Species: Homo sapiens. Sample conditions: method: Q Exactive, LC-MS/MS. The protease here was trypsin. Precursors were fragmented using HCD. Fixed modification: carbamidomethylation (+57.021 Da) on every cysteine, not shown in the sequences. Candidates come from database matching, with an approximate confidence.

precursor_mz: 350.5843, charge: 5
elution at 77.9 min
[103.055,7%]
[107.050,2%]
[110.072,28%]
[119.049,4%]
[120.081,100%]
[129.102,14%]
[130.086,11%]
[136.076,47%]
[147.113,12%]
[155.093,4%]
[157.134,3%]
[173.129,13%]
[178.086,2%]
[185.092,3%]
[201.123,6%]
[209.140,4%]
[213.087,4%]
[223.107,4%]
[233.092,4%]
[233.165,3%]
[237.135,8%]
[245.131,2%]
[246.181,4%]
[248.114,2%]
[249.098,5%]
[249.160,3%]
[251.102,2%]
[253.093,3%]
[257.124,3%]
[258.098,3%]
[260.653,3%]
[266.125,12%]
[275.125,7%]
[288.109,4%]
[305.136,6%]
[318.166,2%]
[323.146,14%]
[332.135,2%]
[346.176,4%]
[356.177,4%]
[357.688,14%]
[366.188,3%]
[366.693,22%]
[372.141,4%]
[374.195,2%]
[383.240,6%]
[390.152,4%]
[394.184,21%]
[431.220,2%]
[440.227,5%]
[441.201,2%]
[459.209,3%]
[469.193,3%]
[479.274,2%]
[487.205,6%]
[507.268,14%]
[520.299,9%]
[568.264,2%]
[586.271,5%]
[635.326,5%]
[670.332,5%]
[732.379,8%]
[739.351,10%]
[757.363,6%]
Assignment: HQGALYSLFPDHHVK
Probability correct: 0.99
Calculated monoisotopic mass: 1747.8794 Da
Precursor error: +3.2 ppm
Explained intensity: 89%
Protein match: Regucalcin (RGN, Q15493)
Residues: 130-144
What each peak is: 147.11 [y1]; 246.18 [y2]; 383.24 [y3]; 520.30 [y4]; 260.65 [y4++]; 635.33 [y5]; 318.17 [y5++]; 732.38 [y6]; 366.69 [y6++]; 440.23 [y7++]; 266.13 [b2]; 323.15 [b3]; 394.18 [b4]; 507.27 [b5]; 670.33 [b6]; 757.36 [b7]; 129.10 [y1-H2O]; 130.09 [y1-NH3]; 357.69 [y6-H2O++]; 431.22 [y7-H2O++]; 248.11 [b2-H2O]; 249.10 [b2-NH3]; 305.14 [b3-H2O]; 245.13 [b5-H2O++]; 739.35 [b7-H2O]; 366.19 [a4]; 479.27 [a5]; 173.13 [internal-SL-CO]; 185.09 [internal-PD-CO]; 201.12 [internal-SL]; 209.14 [internal-HV-CO]; 213.09 [internal-PD]; 223.11 [internal-YS-CO]; 233.09 [internal-YS-H2O]; 237.14 [internal-HV]; 251.10 [internal-YS]; 253.09 [internal-DH]; 257.12 [internal-QGA]; 275.13 [internal-HH]; 374.20 [internal-HHV]; 390.15 [internal-DHH]; 487.21 [internal-PDHH]; 586.27 [internal-PDHHV]; 110.07 [imm(H)]; 120.08 [imm(F)]; 136.08 [imm(Y)]